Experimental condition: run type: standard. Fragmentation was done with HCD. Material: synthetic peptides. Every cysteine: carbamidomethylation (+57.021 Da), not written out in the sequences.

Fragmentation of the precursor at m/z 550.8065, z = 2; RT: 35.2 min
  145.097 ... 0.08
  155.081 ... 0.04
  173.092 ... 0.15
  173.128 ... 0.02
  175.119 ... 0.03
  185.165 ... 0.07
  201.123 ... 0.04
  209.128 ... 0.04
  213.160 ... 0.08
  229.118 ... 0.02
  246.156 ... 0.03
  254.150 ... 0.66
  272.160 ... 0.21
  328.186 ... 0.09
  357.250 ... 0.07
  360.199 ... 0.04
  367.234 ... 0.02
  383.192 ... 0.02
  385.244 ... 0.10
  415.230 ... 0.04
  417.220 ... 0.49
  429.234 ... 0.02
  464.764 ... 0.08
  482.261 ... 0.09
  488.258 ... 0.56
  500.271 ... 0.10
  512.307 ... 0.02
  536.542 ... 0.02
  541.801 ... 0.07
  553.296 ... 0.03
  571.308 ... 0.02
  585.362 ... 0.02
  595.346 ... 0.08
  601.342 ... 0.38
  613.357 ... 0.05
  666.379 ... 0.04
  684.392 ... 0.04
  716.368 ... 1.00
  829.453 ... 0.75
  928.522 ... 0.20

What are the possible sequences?
ATVLDLAGNAR [99%]

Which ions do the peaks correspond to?
a2	145.10
b2-H2O	155.08
b2	173.09
internal TV-CO	173.13
y1	175.12
internal VL-CO	185.17
internal TV	201.12
internal VL	213.16
internal LD	229.12
y2	246.16
b3-H2O	254.15
b3	272.16
internal VLD	328.19
a4	357.25
y3	360.20
b4-H2O	367.23
b4	385.24
y8++	415.23
y4	417.22
internal TVLD	429.23
y9++	464.76
b5-H2O	482.26
y5	488.26
b5	500.27
precursor-H2O++	541.80
a6	585.36
b6-H2O	595.35
y6	601.34
b6	613.36
b7-H2O	666.38
b7	684.39
y7	716.37
y8	829.45
y9	928.52